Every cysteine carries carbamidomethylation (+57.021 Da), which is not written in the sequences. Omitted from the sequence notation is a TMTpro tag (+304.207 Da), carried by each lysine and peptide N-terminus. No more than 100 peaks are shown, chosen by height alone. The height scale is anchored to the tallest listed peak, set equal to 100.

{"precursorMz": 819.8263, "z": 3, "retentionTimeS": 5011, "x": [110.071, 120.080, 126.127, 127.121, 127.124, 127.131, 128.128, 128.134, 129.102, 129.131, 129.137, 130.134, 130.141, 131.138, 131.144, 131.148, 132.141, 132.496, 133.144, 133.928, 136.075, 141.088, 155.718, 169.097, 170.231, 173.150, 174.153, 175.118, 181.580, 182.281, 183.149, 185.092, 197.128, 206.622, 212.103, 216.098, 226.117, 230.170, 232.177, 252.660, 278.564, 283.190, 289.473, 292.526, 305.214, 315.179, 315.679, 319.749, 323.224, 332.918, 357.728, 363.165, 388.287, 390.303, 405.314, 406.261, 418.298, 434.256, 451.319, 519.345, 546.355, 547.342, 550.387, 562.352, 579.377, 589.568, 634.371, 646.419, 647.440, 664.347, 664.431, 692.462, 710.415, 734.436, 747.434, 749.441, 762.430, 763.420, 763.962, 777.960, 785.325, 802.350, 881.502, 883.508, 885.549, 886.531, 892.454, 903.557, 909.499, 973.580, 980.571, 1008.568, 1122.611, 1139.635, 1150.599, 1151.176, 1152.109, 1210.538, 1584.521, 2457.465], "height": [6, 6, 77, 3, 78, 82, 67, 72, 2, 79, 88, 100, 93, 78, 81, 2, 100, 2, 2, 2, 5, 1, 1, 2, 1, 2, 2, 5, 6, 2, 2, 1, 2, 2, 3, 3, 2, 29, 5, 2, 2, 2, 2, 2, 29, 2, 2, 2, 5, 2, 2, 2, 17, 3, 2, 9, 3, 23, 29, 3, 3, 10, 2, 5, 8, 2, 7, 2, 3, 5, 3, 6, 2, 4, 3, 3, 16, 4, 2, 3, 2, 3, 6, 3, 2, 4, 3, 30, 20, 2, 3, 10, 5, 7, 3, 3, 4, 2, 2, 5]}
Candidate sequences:
  EISQFVNKPNLQK, 0.99
PTMs: only the fixed ones | Calculated monoisotopic mass: 2456.4573 Da | Precursor error: -0.1 ppm | Share of listed intensity explained: 86% | Protein match: Golgb1 protein (Golgb1, B2RWW2) | Residues: 441-453 | Taxon: Mus musculus | Measured neutral mass: 2456.457 Da
Fragment assignments:
reporter	132.141
reporter	130.134
reporter	130.141
reporter	129.137
reporter	127.131
reporter	131.144
reporter	129.131
reporter	127.124
reporter	131.138
reporter	126.127
reporter	128.134
reporter	128.128
y(5)	903.557
intact tag	305.214
y(1)	451.319
b(1)	434.256
b(5)	909.499
b(4)	762.430
b(2)	547.342
b(6)	1008.568
a(1)	406.261
y(2)	579.377
b(3)	634.371
imm. F	120.080
a(5)	881.502
y(3)	692.462
b(7)	1122.611
parent	2457.465
y(2)-17	562.352
a(4)	734.436
y(5)-17	886.531
a(2)	519.345
int PN	212.103
a(6)	980.571
reporter	127.121
b(10)^2	883.508
int SQ	216.098
b(8)^2	777.960
int VNK	646.419
int SQF	363.165
reporter	133.144
reporter	131.148

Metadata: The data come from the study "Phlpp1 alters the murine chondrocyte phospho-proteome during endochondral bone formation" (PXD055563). In terms of species, the sample is from Mus musculus. Cell lysis in SDS/TEAB, S-trap trypsin digestion, TMTpro labelling, basic pH fractionation into 12 concatenated fractions; part analysed as total proteome, rest Fe-NTA phosphopeptide enriched; nanoLC C18 120 min gradient, Orbitrap Eclipse DDA. Conditions of this sample: material: chondrocytes; extract: total protein (unenriched); fraction: 05. Proteins were digested with trypsin.